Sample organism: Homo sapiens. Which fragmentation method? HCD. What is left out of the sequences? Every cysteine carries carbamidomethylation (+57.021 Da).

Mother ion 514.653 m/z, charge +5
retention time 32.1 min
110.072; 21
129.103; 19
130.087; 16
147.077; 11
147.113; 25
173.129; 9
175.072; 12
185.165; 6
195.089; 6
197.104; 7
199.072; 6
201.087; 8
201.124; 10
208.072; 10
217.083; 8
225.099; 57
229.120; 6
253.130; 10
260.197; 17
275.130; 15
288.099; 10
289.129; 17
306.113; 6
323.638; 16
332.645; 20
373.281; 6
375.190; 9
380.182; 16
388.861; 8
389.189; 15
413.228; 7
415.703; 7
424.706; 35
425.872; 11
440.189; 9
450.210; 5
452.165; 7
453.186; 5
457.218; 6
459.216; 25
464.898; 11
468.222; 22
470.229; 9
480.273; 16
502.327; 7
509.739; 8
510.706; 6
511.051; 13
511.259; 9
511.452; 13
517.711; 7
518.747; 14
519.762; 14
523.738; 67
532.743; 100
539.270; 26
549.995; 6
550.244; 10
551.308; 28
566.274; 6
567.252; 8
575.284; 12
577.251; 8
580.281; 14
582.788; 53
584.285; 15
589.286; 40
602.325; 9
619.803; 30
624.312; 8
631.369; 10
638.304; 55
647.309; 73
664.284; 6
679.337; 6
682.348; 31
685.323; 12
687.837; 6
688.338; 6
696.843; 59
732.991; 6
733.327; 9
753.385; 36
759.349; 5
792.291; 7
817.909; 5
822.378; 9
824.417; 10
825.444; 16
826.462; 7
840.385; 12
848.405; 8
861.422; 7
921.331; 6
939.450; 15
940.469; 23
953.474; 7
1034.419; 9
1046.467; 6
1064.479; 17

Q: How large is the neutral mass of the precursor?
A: Mass (neutral) 2568.229 Da, computed as (m/z − 1.00728) × 5.

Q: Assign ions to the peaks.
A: y1 +K = 147.113; y2 +I = 260.197; y3 +I = 373.281; y4 +E = 502.327; y5 +E = 631.369; y7 +GH = 825.444; y7 2+ = 413.228; y8 +D = 940.469; y9 2+ +H = 539.270; y10 2+ +S = 582.788; y10 3+ = 388.861; y11 2+ +E = 647.309; y12 2+ +V = 696.843; y12 3+ = 464.898; y13 2+ +L = 753.385; y14 2+ +E = 817.909; y15 2+ +S = 861.422; b2 +SH = 225.099; b5 +SAG = 440.189; b6 +H = 577.251; b6 2+ = 289.129; b7 +S = 664.284; b7 2+ = 332.645; b8 2+ +L = 389.189; b9 +A = 848.405; b9 2+ = 424.706; b10 2+ +S = 468.222; b11 +E = 1064.479; b11 2+ = 532.743; b12 2+ +L = 589.286; b21 3+ = 732.991; y1-H2O = 129.103; y1-NH3 = 130.087; y11-H2O 2+ = 638.304; y12-H2O 2+ = 687.837; b7-H2O 2+ = 323.638; b8-H2O = 759.349; b8-H2O 2+ = 380.182; b9-H2O 2+ = 415.703; b10-H2O 2+ = 459.216; b11-H2O = 1046.467; b11-H2O 2+ = 523.738; b12-H2O 2+ = 580.281; a2 = 197.104; precursor-H2O 5+ = 511.051; int. SL-CO = 173.129; int. GH = 195.089; int. SE-H2O = 199.072; int. SL = 201.124; int. SE = 217.083; int. VE = 229.120; imm(H) = 110.072; y12-H2O 2+ 13C = 688.338; b21 3+ 13C = 733.327

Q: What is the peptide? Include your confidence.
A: SHSAGHSLASELVESHDGHEEIIK
Reliability: confident

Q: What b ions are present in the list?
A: b2, b5, b6, b7, b8, b9, b10, b11, b12 and b21.